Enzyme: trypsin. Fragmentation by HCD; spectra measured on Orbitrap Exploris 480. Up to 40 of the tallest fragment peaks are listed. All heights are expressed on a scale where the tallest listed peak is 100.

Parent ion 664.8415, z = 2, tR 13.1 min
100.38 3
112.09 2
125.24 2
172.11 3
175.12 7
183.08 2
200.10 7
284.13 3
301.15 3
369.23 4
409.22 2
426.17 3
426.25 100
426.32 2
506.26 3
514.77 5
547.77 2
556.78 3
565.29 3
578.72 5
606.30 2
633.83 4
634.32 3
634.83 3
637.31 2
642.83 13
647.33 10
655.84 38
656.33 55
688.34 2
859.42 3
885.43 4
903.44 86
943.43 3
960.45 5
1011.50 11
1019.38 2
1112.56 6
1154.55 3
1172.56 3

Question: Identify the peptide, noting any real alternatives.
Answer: QATPSRFDGPPR (prob. 99%)

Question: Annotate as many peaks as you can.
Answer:
112.09: imm R-NH3
172.11: a2
175.12: y1
183.08: b2-NH3
200.10: b2
284.13: b3-NH3
301.15: b3
369.23: y3
409.22: y4-NH3
426.25: y4
506.26: y9-NH3^2+
514.77: y9^2+
556.78: y10-NH3^2+
565.29: y10^2+
655.84: prec-H2O^2+
656.33: prec-NH3^2+
688.34: y6
885.43: b8-H2O
903.44: b8
943.43: b9-NH3
960.45: b9
1011.50: y9-NH3
1112.56: y10-NH3

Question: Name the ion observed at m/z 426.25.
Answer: The ion at m/z 426.25 is y4, corresponding to the last 4 residues (GPPR), charge 1+.

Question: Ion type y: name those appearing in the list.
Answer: y1, y3, y4, y6, y9 and y10.